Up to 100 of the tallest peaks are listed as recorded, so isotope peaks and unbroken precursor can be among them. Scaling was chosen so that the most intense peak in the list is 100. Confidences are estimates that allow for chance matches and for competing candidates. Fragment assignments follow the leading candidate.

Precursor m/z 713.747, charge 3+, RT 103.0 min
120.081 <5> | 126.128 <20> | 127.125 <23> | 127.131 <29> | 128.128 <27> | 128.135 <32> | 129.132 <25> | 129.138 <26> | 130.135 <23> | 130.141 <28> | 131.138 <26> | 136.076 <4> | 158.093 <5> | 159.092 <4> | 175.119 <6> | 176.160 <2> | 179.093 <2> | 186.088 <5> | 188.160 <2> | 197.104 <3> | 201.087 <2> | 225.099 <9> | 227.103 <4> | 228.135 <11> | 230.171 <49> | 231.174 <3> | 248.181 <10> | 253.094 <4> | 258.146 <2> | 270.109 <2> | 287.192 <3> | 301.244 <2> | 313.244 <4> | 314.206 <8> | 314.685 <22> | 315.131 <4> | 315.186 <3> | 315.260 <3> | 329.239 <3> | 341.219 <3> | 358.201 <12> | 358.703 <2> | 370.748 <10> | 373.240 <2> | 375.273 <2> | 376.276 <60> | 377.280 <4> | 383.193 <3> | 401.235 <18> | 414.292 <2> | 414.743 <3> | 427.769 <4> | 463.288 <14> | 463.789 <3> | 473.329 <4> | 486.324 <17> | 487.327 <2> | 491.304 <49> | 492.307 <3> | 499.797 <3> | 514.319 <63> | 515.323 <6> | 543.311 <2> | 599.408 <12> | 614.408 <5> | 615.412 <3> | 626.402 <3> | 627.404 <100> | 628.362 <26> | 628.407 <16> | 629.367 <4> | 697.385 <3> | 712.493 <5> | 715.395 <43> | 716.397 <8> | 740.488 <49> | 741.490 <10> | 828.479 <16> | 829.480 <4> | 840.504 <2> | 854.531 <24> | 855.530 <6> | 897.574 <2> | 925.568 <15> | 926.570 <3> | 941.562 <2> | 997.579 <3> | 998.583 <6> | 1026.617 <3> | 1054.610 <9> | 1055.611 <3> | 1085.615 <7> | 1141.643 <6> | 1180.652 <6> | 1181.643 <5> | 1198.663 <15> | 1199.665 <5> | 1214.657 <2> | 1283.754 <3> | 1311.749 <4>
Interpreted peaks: y1 (376.276), y2 (491.304), y3 (628.362), y3 2+ (314.685), y4 (715.395), y4 2+ (358.201), y5 (828.479), y5 2+ (414.743), y6 (941.562), y7 (998.583), y7 2+ (499.797), y8 (1085.615), y8 2+ (543.311), y9 (1214.657), b1 (287.192), b2 (401.235), b3 (514.319), b4 (627.404), b5 (740.488), b6 (854.531), b7 (925.568), b8 (1054.610), b9 (1141.643), b10 (1198.663), b11 (1311.749), y4-H2O (697.385), b10-H2O (1180.652), a2 (373.240), a3 (486.324), a4 (599.408), a5 (712.493), a7 (897.574), a8 (1026.617), a11 (1283.754), int NA-CO (158.093), int NA (186.088), int SH-CO (197.104), int AE (201.087), int SH (225.099), int NL (228.135), int HD (253.094), int SGL (258.146), int LLS (314.206), int NAE (315.131), int NLL (341.219), whole tag (230.171), reporter (126.128), reporter (127.125), reporter (127.131), reporter (128.128), reporter (128.135), reporter (129.132), reporter (129.138), reporter (130.135), reporter (130.141), reporter (131.138), whole tag 13C (231.174), y3 2+ 13C (315.186), y4 2+ 13C (358.703), y1 13C (377.280), a3 13C (487.327), y2 13C (492.307), b3 13C (515.323), b4 13C (628.407), y3 13C (629.367), y4 13C (716.397), b5 13C (741.490), y5 13C (829.480), b6 13C (855.530), b7 13C (926.570), b8 13C (1055.611), b10 13C (1199.665)
Assignment: (+229.16)-GNLLINAESGLLSHDK(+229.16)
Estimated probability: 0.99
PTMs: a TMT 6/10/11-plex tag on the N-terminus and a TMT 6/10/11-plex tag on K16 | Molecular formula: C88[13C]8H161N23[15N]2O29 | Theoretical neutral mass: 2138.2101 Da | Backbone bonds with an ion: 15 of 15

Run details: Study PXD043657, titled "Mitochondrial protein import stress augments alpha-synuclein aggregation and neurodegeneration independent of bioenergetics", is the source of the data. Organism(s): Mus musculus. Conditions of this sample: material: spinal cord, Triton X-100 insoluble fraction; extract: 0.5% Triton X-100 insoluble fraction. Proteins were digested with trypsin. Acquisition was done on Orbitrap Fusion Lumos.